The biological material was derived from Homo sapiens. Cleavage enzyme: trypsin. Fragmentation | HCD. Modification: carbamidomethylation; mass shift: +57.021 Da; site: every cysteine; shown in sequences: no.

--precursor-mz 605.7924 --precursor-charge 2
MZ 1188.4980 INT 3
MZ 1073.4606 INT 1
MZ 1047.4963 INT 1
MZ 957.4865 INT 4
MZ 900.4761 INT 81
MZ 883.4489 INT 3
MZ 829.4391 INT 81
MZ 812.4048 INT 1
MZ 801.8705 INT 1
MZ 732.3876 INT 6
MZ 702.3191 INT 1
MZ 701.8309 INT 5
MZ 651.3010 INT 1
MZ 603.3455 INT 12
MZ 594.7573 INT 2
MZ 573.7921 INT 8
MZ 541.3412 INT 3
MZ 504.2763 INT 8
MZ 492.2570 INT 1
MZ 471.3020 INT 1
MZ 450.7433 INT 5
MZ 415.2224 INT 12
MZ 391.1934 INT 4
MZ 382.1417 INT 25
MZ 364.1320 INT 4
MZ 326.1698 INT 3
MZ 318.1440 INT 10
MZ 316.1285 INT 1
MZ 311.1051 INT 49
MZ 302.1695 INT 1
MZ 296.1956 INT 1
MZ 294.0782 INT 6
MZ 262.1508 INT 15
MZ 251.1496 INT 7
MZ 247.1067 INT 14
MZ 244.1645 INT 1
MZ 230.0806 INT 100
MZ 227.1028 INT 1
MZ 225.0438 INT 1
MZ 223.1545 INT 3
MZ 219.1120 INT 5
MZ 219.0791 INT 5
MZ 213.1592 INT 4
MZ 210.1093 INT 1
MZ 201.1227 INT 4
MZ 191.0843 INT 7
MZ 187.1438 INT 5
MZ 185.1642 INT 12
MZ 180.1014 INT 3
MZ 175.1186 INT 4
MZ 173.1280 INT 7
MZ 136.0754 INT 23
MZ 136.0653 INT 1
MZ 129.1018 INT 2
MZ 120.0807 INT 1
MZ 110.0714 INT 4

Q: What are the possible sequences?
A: YM[Oxidation]APEVLESR, near certain

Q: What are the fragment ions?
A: 136.0754 [imm. Y], 175.1186 [y1], 185.1642 [int VL-CO], 191.0843 [int M[Oxidation]A-CO], 213.1592 [int VL], 219.0791 [int M[Oxidation]A], 227.1028 [int PE], 247.1067 [b2-CH4SO], 262.1508 [y2], 311.1051 [b2], 318.1440 [b3-CH4SO], 326.1698 [int PEV], 364.1320 [b3-H2O], 382.1417 [b3], 391.1934 [y3], 415.2224 [y7++], 450.7433 [y8++], 504.2763 [y4], 573.7921 [parent-CH4SO++], 603.3455 [y5], 732.3876 [y6], 812.4048 [y7-NH3], 829.4391 [y7], 883.4489 [y8-NH3], 900.4761 [y8]

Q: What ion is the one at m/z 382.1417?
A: The signal at m/z 382.1417 is annotated b3: the first 3 residues (YMA), charge 1+.

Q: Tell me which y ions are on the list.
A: y1, y2, y3, y4, y5, y6, y7 and y8.